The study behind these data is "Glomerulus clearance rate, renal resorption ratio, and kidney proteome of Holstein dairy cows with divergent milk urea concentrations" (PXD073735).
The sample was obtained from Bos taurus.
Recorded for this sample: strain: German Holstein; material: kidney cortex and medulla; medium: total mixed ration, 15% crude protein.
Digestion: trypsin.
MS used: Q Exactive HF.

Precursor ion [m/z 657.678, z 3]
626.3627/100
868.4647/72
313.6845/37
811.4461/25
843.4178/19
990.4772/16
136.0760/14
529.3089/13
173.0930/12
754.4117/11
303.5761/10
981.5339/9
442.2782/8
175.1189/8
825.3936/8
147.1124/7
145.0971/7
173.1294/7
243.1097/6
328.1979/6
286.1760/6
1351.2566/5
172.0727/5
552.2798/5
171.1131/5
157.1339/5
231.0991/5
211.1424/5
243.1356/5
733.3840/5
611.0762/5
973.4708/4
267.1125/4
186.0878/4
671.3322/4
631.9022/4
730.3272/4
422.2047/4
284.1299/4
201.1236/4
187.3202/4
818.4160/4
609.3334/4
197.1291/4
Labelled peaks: y1 +R = 175.1189, y4 +GPL = 442.2782, y5 +S = 529.3089, y6 +P = 626.3627, y6^2 = 313.6845, y8 +GA = 754.4117, y9 +G = 811.4461, y10 +G = 868.4647, b2 +TA = 173.0930, b3 +L = 286.1760, b8 = 843.4178, b9 +F = 990.4772, y6-NH3 = 609.3334, b8-H2O = 825.3936, a2 = 145.0971, int. LG = 171.1131, int. GGG = 172.0727, int. GGA = 186.0878, int. PL = 211.1424, int. GGGA = 243.1097, int. EL = 243.1356
Best match: TALDELEAFLGGGAPSGPLR
Probability: 99%
Next best: n/a
Modifications: none
Chemical formula: C87H139N23O29
Calculated mass: 1970.0109 Da
Backbone bonds with an ion: 11 of 19
Protein's organism: Bos taurus